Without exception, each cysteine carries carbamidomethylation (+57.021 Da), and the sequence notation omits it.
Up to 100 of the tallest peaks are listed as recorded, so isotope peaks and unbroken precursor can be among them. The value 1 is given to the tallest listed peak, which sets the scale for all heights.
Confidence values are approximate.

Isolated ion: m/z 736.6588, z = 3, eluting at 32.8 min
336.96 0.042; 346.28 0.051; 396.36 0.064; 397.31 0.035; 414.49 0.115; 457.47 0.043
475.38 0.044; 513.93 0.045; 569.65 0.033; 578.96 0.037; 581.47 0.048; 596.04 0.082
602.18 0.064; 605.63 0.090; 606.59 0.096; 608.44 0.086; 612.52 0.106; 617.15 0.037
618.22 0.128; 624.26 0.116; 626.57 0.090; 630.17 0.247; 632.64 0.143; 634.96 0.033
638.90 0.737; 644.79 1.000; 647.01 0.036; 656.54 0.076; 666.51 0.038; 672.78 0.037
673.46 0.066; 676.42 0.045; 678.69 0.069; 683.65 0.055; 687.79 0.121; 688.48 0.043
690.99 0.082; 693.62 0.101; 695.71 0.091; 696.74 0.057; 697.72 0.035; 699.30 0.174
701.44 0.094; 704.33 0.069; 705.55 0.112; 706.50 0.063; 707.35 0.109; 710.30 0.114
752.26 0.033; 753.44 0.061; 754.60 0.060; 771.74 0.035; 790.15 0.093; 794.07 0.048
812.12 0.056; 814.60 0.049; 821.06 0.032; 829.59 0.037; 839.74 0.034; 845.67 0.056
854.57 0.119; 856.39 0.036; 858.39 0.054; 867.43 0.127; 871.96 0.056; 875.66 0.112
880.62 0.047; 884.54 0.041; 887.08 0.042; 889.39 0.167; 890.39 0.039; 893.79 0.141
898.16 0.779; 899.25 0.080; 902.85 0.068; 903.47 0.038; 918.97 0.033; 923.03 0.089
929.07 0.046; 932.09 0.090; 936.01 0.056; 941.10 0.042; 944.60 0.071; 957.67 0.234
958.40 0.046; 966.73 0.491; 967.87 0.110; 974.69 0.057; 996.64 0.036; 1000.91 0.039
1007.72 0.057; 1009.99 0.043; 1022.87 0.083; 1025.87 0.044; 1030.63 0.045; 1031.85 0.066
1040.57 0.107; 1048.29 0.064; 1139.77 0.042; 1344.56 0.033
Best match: LYHSEAFTVNFGDTEEAKK with a sodium ion in place of a proton (+21.982 Da); the site is not settled
Chance of being right: 0.90
Source protein: Alpha-1-antitrypsin (SERPINA1, P01009)
Residues: 161-179
Observed mass: 2206.955 Da
Labelled peaks: y3 = 346.28, b3-18 = 396.36, b3 = 414.49, b5-18 = 612.52, b5 or y11^2 = 630.17, y17-18^3 = 638.90, y17^3 = 644.79, y18^3 = 699.30, b6 = 701.44, y6 = 705.55, y6 iso1 = 706.50, y14^2 = 790.15, y15^2 = 854.57, b15^2 = 867.43, y16^2 = 898.16, b16-18^2 = 923.03, b16^2 = 932.09, y17-18^2 = 957.67, y17^2 = 966.73, b18-18^2 = 1022.87

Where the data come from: The sample material stems from Homo sapiens. Peptides were generated by digestion with trypsin. Instrument: LTQ Orbitrap (fragmentation by CID). Low-resolution MS/MS; allow 0.5 m/z on fragment masses.